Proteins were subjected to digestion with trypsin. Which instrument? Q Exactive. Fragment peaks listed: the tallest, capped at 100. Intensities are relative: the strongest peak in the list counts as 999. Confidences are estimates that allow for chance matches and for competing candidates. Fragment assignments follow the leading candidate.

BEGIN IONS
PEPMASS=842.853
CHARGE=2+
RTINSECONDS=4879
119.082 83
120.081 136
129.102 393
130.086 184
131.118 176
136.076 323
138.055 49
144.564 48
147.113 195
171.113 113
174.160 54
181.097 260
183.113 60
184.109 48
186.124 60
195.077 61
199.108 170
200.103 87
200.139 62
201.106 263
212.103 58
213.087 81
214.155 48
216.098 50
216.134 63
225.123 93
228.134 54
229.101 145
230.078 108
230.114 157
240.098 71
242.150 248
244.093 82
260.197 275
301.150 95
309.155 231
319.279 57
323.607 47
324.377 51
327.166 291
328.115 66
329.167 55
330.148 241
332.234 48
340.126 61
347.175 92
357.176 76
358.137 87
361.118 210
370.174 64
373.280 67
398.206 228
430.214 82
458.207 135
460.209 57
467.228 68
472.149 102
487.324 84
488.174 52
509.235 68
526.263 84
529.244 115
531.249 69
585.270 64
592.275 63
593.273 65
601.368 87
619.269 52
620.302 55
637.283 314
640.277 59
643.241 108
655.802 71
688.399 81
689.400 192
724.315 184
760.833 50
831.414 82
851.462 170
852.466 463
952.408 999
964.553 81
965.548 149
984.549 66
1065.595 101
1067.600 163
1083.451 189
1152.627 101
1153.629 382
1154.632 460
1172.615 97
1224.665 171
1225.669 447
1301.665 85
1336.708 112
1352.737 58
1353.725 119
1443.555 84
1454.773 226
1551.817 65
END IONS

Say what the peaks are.
y1 = 147.113 | y5 = 637.283 | y6 = 724.315 | y8 = 952.408 | y9 = 1083.451 | y12 = 1443.555 | b2 = 242.150 | b3 = 357.176 | y1-H2O = 129.102 | y1-NH3 = 130.086 | y5-H2O = 619.269 | b2-NH3 = 225.123 | a2 = 214.155 | PDD internal = 328.115 | QDN internal = 358.137 | DNM internal = 361.118 | PMSPDD internal = 643.241 | Y immonium = 136.076

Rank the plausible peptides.
LQDNMMPMSPDDYK (confidence 0.99)